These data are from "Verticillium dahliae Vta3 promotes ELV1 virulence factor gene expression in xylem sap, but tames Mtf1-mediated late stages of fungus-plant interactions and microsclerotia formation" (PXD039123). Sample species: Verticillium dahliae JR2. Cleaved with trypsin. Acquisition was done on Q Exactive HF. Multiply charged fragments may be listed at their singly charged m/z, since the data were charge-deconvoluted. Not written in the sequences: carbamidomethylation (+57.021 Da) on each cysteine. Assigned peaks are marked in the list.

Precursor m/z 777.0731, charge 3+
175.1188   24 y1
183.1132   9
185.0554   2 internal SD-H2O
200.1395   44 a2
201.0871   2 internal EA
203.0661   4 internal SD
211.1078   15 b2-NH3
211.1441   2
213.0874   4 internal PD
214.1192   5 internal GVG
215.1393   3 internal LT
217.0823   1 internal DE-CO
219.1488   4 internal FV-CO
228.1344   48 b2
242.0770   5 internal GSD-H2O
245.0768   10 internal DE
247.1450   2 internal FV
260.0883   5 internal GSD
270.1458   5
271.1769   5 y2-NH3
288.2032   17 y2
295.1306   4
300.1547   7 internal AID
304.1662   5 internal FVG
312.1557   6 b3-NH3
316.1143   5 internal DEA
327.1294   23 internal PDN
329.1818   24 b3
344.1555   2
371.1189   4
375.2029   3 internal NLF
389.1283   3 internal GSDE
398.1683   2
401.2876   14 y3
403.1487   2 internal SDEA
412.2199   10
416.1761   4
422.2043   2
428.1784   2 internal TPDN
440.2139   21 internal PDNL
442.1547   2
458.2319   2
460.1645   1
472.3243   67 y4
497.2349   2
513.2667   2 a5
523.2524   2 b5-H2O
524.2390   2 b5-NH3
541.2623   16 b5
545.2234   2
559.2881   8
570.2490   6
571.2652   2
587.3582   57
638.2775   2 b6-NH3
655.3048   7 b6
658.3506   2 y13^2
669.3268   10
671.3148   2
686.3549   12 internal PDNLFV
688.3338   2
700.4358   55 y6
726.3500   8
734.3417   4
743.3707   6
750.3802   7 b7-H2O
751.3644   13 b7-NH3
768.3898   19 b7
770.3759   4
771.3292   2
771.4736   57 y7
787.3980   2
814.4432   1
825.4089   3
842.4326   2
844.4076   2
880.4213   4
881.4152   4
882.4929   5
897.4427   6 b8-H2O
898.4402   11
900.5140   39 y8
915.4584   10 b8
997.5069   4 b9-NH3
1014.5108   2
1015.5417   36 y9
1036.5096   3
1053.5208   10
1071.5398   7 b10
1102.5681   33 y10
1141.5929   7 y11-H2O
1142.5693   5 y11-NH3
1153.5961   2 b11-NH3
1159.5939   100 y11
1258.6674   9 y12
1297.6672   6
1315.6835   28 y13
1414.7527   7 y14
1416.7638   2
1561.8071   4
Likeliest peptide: NLTPDNLFVGVGSDEAIDALLR (very strong)
Modified residues: none
Molecular formula: C102H165N27O35
Precursor error: +0.6 ppm
Bond coverage: 18 of 21
Taxon: Verticillium dahliae
Order not fixed by the main ion series: N1-L2, P4-D5, I17-D18